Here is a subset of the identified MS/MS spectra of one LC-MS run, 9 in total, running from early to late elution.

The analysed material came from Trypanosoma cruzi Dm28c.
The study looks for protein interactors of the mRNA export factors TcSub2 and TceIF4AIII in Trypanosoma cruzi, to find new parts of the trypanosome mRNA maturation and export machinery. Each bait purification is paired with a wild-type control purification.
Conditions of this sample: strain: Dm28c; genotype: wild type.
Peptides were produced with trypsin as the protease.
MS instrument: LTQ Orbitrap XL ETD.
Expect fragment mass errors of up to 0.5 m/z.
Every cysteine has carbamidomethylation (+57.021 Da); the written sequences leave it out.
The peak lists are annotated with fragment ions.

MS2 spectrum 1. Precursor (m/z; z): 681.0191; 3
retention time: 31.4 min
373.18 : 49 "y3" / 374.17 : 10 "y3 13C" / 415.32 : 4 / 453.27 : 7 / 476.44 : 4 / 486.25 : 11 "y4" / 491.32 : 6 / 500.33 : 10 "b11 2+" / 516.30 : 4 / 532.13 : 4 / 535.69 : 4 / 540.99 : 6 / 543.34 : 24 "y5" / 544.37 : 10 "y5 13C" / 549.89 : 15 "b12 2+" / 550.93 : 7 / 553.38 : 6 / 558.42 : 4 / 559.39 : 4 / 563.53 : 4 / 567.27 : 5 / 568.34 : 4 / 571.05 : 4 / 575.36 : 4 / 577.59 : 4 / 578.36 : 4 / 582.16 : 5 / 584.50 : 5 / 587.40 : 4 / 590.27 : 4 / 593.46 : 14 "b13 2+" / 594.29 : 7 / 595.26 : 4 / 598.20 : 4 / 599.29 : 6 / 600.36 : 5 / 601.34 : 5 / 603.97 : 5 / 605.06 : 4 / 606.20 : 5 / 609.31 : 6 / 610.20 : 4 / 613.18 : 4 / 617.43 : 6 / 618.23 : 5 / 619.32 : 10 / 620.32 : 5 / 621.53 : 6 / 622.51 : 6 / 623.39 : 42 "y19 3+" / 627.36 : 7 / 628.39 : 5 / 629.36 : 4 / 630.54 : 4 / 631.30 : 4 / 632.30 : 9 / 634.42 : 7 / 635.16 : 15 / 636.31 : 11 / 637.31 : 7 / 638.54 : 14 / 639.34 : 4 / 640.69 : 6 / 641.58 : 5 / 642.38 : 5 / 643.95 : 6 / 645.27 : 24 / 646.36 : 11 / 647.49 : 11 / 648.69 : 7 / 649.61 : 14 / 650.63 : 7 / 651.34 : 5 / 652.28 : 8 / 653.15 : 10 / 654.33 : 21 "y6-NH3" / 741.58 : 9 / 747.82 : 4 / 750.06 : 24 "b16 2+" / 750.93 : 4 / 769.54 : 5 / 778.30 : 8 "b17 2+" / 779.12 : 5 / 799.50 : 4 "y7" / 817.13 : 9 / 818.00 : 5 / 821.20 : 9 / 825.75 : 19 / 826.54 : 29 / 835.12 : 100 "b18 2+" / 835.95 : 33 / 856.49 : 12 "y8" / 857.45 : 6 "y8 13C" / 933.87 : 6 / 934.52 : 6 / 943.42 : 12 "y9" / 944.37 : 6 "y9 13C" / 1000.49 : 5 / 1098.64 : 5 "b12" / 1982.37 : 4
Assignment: SSPARPASSSAVSGQQGLPTR
Assignment confidence: 0.99
Bonds covered: 8 of 20 | Order taken from the database: P3-A11, P19-R21

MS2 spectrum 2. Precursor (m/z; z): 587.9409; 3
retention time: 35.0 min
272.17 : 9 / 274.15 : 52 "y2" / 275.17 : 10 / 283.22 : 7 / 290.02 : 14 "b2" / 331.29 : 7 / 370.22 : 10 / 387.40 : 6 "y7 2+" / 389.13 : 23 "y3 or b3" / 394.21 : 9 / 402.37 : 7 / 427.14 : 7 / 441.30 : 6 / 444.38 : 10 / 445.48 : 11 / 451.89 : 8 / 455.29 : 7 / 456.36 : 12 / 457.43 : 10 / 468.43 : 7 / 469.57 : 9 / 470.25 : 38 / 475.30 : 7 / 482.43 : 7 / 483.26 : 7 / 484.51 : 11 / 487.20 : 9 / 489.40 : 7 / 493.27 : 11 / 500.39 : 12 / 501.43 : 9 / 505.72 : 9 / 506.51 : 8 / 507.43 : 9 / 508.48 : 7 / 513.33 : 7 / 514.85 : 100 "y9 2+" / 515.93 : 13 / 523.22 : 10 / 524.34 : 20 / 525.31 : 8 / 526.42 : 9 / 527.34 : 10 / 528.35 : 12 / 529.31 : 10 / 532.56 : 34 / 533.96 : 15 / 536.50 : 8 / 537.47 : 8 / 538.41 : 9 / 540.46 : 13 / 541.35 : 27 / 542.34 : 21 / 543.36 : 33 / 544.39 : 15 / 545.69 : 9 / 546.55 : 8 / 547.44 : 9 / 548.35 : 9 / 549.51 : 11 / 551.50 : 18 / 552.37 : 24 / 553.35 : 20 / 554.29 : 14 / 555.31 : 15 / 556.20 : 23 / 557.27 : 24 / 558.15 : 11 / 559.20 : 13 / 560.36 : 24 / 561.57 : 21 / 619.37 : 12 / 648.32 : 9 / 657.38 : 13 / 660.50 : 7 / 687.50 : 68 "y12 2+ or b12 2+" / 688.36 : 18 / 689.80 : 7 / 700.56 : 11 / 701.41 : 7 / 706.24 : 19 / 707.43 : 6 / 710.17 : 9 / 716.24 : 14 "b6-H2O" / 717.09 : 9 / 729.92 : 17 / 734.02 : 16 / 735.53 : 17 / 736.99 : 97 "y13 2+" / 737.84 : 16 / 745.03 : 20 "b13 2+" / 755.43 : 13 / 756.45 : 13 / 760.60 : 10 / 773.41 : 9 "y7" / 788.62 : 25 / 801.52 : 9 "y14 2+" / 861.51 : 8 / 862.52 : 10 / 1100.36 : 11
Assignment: CEVTEDVRPSEADVR
Assignment confidence: 0.99
Bonds covered: 5 of 14 | From protein: Glycerol-3-phosphate dehydrogenase (TCDM_07435, V5AUH1) | Organism: Trypanosoma cruzi | Order taken from the database: V3-D6, V7-R8, P9-D13, V14-R15

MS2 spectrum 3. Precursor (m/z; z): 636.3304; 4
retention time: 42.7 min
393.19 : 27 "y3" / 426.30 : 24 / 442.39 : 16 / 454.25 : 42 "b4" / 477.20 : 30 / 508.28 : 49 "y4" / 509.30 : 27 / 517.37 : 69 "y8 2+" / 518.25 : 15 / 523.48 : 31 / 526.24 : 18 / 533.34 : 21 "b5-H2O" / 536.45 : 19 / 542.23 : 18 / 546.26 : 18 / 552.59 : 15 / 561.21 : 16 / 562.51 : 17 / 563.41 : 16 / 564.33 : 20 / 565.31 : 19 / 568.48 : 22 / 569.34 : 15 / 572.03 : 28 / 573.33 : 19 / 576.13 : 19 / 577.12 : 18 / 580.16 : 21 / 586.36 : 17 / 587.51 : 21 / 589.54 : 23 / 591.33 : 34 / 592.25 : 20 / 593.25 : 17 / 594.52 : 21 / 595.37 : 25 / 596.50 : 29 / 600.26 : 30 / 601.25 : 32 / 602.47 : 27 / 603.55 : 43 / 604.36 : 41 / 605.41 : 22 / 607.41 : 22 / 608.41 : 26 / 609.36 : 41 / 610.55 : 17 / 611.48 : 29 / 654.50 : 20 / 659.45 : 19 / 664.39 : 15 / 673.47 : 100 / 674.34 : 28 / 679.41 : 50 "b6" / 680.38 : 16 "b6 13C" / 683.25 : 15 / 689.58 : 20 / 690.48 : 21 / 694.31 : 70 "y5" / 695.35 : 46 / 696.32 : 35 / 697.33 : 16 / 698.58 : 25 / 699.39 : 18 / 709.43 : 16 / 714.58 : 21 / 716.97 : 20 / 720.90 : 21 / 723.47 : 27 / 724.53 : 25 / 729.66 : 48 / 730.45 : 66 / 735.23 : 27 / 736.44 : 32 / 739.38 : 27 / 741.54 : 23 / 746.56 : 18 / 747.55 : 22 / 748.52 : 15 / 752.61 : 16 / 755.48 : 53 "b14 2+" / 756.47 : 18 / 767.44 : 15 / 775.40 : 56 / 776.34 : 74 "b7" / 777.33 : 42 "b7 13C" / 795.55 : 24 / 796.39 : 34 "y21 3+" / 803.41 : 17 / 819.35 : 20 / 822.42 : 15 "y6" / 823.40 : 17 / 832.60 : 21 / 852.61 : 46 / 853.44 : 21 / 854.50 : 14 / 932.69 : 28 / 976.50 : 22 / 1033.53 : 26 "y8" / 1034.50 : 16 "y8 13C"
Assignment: RPSIPKPSNNM(ox)SAIPNKWDAFR
Assignment confidence: 0.99
Bonds covered: 9 of 21 | Order taken from the database: P2-I4, P5-K6, S8-I14, P15-N16, A20-R22

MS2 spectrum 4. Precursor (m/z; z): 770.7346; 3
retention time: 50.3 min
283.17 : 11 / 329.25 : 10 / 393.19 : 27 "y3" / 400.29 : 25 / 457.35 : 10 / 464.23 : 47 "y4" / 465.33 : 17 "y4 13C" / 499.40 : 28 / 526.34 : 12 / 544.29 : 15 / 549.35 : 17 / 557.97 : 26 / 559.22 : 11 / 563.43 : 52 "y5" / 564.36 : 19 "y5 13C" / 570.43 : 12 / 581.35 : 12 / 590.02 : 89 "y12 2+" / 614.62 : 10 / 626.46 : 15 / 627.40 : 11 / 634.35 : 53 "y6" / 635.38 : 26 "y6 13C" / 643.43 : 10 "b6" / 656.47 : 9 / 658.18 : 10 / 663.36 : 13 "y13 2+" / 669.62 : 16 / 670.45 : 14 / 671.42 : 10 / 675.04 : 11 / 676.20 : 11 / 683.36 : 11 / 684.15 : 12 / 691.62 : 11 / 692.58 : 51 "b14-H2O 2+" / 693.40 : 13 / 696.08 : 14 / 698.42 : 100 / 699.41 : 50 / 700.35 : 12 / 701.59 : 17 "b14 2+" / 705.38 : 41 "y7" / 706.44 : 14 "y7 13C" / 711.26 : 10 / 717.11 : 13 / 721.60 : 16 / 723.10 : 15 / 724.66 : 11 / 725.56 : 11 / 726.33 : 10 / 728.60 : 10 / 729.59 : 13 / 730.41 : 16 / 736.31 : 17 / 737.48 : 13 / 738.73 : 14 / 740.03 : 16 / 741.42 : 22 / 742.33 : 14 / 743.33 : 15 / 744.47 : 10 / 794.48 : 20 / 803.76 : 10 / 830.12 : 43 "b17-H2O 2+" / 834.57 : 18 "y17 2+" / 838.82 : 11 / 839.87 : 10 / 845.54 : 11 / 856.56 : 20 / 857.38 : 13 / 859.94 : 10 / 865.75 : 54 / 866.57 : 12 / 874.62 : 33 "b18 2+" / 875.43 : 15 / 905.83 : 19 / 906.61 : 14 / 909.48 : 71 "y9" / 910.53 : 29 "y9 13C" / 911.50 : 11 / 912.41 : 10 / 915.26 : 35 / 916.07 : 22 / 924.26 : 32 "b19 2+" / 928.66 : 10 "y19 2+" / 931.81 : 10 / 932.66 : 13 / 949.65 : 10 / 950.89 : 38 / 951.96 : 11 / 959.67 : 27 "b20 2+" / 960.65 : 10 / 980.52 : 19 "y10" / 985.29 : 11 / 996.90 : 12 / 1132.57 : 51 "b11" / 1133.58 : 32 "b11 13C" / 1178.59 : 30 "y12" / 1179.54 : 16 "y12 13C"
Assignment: VKVQTSPSGTFPTAFGAAVAAM(ox)R
Assignment confidence: 0.99
Bonds covered: 11 of 22 | From protein: Mitochondrial carrier protein (TCDM_00031, V5BT68) | Organism: Trypanosoma cruzi | Order taken from the database: V1-Q4, T5-S6, P7-T10, P12-T13, F15-G16, A21-R23

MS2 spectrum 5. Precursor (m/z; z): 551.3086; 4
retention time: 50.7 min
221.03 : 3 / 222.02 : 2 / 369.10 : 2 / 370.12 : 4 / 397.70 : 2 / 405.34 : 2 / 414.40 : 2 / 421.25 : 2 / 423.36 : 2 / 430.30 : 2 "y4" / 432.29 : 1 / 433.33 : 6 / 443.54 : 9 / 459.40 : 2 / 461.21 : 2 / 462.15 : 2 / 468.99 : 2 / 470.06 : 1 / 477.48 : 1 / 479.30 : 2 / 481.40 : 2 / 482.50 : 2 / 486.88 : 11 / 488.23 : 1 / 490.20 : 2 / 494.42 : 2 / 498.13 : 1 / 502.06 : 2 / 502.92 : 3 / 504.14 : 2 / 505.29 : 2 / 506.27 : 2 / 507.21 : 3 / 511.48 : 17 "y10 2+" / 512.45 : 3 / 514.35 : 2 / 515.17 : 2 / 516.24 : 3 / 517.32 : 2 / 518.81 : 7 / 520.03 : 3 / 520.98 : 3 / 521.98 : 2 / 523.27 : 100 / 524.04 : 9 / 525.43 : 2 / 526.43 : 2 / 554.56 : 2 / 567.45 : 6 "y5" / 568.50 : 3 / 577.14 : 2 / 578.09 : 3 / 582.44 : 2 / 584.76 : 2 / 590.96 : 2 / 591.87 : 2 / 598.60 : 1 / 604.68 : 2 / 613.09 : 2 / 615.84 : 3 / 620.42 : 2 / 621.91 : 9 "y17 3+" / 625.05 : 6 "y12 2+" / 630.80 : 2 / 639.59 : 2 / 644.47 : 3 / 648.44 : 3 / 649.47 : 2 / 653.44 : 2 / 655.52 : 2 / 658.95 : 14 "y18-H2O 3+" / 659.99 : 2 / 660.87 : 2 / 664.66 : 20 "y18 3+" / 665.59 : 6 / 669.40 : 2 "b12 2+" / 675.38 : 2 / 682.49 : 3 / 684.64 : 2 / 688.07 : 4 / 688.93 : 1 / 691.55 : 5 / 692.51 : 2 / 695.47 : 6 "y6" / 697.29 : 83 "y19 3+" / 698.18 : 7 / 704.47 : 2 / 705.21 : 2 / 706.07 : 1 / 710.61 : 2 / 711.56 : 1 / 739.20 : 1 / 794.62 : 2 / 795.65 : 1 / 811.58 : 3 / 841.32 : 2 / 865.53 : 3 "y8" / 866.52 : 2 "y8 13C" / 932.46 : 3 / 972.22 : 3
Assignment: IPELKEEDNLGVAVQHAVLK
Assignment confidence: 0.99
Bonds covered: 9 of 19 | Order taken from the database: L4-D8, N9-L10, G11-V12, A13-V14, A17-K20

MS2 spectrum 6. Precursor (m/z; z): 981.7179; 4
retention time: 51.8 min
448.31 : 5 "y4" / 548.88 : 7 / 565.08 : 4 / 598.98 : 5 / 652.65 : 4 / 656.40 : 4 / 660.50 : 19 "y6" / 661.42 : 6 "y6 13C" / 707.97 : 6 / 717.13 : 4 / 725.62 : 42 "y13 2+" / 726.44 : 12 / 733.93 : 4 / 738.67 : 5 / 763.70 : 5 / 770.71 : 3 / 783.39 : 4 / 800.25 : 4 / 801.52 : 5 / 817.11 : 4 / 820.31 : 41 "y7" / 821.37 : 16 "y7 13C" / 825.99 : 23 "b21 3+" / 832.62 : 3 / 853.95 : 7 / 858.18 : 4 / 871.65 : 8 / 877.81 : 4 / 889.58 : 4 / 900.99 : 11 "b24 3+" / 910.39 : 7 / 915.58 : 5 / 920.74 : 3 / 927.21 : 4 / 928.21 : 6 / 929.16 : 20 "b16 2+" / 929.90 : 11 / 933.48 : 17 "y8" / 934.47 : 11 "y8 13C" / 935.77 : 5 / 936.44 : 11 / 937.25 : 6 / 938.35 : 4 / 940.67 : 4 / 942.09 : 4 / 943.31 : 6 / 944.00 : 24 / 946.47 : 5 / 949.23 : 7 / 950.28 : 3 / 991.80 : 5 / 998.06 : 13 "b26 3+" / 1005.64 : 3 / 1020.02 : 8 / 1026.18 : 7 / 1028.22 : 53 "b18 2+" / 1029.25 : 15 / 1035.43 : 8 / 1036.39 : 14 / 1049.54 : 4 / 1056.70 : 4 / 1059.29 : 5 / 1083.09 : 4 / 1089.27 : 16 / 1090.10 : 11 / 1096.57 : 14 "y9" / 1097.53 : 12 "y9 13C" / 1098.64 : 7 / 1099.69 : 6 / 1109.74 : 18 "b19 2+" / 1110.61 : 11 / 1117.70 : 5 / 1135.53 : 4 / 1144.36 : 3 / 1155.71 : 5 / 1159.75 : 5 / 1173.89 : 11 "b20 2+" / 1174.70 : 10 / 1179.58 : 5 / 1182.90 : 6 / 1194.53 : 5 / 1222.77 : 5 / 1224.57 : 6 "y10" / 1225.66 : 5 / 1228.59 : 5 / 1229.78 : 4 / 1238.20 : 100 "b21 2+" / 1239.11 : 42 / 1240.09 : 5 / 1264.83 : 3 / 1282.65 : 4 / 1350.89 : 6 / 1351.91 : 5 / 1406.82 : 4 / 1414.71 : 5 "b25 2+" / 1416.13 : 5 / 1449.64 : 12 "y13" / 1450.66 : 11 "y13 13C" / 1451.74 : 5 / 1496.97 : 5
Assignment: IRPDDFNRNPTQGSEEVVYQEPGAQYICPDTSLK
Assignment confidence: 0.99
Bonds covered: 11 of 33 | From protein: Uncharacterized protein (TCDM_10416, V5BC23) | Organism: Trypanosoma cruzi | Order taken from the database: I1-E16, P22-A24, P29-D30, T31-K34

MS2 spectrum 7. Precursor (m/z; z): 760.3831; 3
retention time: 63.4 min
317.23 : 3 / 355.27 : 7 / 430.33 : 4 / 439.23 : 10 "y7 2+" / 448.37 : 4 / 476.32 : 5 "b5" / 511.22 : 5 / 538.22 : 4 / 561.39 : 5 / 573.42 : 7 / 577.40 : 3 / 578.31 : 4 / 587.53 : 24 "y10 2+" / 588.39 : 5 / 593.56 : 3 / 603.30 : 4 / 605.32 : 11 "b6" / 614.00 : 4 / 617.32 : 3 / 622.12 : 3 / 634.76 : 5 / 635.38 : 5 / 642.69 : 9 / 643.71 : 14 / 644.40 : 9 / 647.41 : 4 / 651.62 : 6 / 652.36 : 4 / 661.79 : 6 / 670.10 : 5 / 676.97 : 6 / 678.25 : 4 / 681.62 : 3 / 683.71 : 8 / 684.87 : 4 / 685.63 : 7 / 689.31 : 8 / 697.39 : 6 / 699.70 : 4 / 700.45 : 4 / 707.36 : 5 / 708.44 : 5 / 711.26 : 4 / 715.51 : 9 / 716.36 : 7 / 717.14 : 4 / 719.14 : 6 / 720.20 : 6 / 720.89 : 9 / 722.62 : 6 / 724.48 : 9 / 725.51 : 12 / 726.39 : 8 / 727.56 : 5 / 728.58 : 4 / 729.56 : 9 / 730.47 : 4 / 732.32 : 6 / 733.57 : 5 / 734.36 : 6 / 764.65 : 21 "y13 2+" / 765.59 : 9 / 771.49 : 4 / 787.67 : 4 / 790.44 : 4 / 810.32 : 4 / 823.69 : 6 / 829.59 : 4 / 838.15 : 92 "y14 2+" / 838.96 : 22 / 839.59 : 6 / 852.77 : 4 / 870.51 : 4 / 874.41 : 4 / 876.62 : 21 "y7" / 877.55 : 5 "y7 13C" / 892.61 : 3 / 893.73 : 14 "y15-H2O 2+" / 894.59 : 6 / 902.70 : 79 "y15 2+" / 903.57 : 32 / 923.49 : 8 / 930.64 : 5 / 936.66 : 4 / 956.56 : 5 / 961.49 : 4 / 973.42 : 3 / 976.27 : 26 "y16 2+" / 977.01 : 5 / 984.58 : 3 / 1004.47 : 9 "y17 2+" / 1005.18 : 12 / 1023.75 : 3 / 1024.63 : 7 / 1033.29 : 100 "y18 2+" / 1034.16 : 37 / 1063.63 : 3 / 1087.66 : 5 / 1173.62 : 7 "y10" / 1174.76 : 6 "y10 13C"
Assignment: DVGGFEFPEQPSIPTEVFKR
Assignment confidence: 0.99
Bonds covered: 8 of 19 | From protein: Fatty acyl-CoA reductase (TCDM_06967, V5AVK6) | Organism: Trypanosoma cruzi | Order taken from the database: D1-V2, P8-Q10, P11-I13, P14-R20

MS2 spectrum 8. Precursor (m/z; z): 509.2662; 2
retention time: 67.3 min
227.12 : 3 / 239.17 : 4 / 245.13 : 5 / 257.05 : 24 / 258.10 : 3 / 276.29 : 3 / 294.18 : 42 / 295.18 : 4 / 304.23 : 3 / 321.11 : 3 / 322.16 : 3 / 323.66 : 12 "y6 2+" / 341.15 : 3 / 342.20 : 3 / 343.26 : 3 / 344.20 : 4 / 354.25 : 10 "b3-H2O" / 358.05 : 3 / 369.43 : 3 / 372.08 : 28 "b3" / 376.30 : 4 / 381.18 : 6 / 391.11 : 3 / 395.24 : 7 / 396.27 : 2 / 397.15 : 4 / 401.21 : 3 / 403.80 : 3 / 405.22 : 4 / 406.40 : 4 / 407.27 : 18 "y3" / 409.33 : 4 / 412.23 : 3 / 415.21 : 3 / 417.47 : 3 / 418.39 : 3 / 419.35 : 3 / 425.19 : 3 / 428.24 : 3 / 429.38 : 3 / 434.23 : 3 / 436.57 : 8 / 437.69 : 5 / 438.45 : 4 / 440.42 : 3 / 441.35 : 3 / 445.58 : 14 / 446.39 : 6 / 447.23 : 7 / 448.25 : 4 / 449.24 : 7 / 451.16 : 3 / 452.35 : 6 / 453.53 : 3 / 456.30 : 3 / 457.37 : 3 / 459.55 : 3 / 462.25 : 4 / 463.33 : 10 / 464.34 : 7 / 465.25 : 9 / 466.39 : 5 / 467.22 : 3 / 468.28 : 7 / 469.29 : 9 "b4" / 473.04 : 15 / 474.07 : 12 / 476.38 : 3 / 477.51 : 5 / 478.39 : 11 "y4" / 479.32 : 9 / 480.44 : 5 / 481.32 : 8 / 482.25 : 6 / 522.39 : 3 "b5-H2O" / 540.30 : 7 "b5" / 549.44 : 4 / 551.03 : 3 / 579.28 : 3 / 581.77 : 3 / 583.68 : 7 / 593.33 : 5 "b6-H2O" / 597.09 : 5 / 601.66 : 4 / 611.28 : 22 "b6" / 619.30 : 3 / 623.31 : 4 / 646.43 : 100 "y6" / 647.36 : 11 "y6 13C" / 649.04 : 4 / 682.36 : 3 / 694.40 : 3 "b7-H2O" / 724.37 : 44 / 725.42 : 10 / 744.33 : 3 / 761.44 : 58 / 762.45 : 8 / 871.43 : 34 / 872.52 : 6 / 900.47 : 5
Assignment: NRTPAATMR
Assignment confidence: 0.90
Bonds covered: 4 of 8 | Order taken from the database: N1-T3, T7-R9

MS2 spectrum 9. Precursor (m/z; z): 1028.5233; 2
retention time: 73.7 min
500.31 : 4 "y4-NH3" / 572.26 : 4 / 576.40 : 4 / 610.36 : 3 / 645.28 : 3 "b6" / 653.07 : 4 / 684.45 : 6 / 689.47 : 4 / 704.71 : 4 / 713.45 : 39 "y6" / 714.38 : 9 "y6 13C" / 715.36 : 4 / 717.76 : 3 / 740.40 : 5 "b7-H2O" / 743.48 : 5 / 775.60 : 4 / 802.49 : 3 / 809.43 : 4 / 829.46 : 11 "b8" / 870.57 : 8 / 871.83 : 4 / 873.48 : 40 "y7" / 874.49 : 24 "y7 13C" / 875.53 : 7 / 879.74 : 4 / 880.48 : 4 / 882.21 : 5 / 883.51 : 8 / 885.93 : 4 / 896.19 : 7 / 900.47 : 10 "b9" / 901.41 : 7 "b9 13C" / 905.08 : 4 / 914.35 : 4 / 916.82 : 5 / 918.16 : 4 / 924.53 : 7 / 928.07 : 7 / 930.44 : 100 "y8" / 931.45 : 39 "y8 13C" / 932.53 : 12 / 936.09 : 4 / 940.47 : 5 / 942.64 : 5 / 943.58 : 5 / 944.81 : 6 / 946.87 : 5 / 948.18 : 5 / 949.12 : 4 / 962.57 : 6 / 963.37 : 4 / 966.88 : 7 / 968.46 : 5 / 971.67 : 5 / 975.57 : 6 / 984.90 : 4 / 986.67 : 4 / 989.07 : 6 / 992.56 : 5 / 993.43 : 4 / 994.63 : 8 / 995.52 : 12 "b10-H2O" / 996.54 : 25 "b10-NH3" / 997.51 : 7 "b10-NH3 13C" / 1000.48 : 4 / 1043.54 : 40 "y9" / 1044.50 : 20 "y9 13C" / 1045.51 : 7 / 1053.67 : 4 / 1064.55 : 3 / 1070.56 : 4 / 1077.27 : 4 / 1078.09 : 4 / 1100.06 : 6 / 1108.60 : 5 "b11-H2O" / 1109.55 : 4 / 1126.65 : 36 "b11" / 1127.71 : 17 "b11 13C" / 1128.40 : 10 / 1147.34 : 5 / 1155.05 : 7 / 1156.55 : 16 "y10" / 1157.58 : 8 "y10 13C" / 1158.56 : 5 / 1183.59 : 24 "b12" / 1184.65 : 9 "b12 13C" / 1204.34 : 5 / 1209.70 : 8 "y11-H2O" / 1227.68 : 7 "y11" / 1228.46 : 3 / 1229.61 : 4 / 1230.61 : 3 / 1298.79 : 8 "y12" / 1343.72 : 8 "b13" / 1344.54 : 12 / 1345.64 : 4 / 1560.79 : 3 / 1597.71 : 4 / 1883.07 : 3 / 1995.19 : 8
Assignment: ADTVEELAALIGCPVENVR
Assignment confidence: 0.99
Bonds covered: 8 of 18 | Order taken from the database: A1-E6, P14-R19